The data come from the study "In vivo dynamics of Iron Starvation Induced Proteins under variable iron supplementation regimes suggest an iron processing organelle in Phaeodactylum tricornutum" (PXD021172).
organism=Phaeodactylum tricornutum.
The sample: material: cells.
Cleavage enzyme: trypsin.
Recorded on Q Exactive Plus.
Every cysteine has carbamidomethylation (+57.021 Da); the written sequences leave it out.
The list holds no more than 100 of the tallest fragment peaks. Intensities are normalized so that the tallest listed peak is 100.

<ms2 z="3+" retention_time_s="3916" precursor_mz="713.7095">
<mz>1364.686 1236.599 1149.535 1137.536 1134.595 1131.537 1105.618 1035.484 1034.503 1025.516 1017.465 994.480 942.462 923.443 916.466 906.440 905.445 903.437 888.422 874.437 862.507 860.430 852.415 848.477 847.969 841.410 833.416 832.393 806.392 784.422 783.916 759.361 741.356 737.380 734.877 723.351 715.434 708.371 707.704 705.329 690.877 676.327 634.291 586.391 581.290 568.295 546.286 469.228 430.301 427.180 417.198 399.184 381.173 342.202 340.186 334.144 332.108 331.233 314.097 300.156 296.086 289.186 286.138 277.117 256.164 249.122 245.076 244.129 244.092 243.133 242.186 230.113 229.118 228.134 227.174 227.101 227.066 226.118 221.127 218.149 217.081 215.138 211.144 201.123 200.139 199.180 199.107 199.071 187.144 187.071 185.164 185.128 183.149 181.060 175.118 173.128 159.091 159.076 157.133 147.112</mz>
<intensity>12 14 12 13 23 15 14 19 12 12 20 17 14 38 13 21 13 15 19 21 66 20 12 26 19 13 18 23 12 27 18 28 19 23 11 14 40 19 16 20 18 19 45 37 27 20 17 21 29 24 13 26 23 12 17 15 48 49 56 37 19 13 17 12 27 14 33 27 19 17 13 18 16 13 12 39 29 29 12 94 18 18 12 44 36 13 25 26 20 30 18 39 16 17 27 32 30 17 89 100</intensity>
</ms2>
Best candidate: EDSIKWFQDKFEGVVLAK (0.99)
Modified residues: none
Chemical formula: C100H151N23O29
Precursor error: +0.9 ppm
Explained intensity: 42%
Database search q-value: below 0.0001
Organism: Phaeodactylum tricornutum
Residues the ladder does not order: E1-D2, D9-K10, G13-V14
Fragment assignments:
147.112,y1
159.091,imm(W)
200.139,y2-H2O
201.123,y2-NH3
217.081,a2
218.149,y2
227.066,b2-H2O
245.076,b2
256.164,int GVV
286.138,int EGV
314.097,b3-H2O
331.233,y3
332.108,b3
427.180,b4-H2O
430.301,y4
586.391,y6
690.877,y12++
707.704,precursor-H2O+++
715.434,y7
741.356,b6-H2O
759.361,b6
783.916,y13++
784.422,y13++ isotope
847.969,y14++
848.477,y14++ isotope
862.507,y8
888.422,b7-H2O
906.440,b7
1017.465,b8-NH3
1034.503,b8
1105.618,y10